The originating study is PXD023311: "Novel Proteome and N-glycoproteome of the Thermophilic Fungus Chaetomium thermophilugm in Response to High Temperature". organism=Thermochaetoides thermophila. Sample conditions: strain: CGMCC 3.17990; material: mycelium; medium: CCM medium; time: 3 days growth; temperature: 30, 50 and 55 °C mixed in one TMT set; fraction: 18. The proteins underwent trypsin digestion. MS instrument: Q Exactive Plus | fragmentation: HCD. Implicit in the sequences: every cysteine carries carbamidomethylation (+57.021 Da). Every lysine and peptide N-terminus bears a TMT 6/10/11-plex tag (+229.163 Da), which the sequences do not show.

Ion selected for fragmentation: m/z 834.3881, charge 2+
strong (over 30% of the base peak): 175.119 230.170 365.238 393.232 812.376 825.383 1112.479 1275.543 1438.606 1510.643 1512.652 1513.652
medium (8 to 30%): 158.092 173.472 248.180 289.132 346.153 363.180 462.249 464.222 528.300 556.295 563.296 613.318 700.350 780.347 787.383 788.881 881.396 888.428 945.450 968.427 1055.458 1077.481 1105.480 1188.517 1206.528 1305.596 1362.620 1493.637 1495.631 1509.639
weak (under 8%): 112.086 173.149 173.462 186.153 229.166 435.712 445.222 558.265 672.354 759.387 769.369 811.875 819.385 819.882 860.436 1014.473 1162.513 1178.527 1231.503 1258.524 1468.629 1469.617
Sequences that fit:
* YYGSSTGCTVGMR, probability 99%
Modified residues: only the fixed ones
Molecular formula: C67[13C]4H111N18[15N]O23S2
Calculated monoisotopic mass: 1666.7646 Da
Precursor mass error: -1.8 ppm
Intensity explained: 66%
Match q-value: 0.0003
Source protein: Uncharacterized protein (CTHT_0009310, G0S0A3)
Residues: 404-416
Species: Chaetomium thermophilum
Residues whose order the peaks leave open: none
Labelled peaks:
m/z 112.09: imm. R-NH3
m/z 158.09: y1-NH3
m/z 175.12: y1
m/z 230.17: tag ion
m/z 289.13: y2-NH3
m/z 346.15: y3-NH3
m/z 363.18: y3
m/z 365.24: a1
m/z 393.23: b1
m/z 445.22: y4-NH3
m/z 462.25: y4
m/z 528.30: a2
m/z 556.30: b2
m/z 563.30: y5
m/z 613.32: b3
m/z 672.35: a4
m/z 700.35: b4
m/z 759.39: a5
m/z 769.37: b5-H2O
m/z 780.35: y7
m/z 787.38: b5
m/z 825.38: prec-H2O(2+)
m/z 860.44: a6
m/z 881.40: y8
m/z 888.43: b6
m/z 945.45: b7
m/z 968.43: y9
m/z 1055.46: y10
m/z 1077.48: a8
m/z 1105.48: b8
m/z 1112.48: y11
m/z 1178.53: a9
m/z 1188.52: b9-H2O
m/z 1206.53: b9
m/z 1258.52: y12-NH3
m/z 1275.54: y12
m/z 1305.60: b10
m/z 1362.62: b11